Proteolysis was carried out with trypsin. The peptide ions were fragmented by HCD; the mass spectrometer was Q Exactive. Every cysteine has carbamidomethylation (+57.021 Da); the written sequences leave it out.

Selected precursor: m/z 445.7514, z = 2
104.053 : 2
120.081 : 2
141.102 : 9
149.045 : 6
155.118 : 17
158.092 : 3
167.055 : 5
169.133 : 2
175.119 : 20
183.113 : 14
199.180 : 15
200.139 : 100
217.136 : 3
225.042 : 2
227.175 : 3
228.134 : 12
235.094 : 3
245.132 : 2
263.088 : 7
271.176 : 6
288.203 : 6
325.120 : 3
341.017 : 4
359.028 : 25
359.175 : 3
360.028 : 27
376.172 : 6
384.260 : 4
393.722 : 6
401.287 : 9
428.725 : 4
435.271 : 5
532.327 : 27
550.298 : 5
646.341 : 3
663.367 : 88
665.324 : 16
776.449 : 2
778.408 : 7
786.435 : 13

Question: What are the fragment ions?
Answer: 175.119 is y1, 288.203 is y2, 401.287 is y3, 532.327 is y4, 663.367 is y5, 776.449 is y6, 228.134 is b2, 359.175 is b3, 158.092 is y1-NH3, 271.176 is y2-NH3, 384.260 is y3-NH3, 646.341 is y5-NH3, 200.139 is a2, 199.180 is LL-CO internal, 217.136 is IM-CO internal, 227.175 is LL internal, 235.094 is MM-CO internal, 245.132 is IM internal, 263.088 is MM internal, 376.172 is IMM internal, 104.053 is imm. M

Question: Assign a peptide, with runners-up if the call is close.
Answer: NIMMLLR
Probability: 0.99

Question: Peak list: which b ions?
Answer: b2 and b3.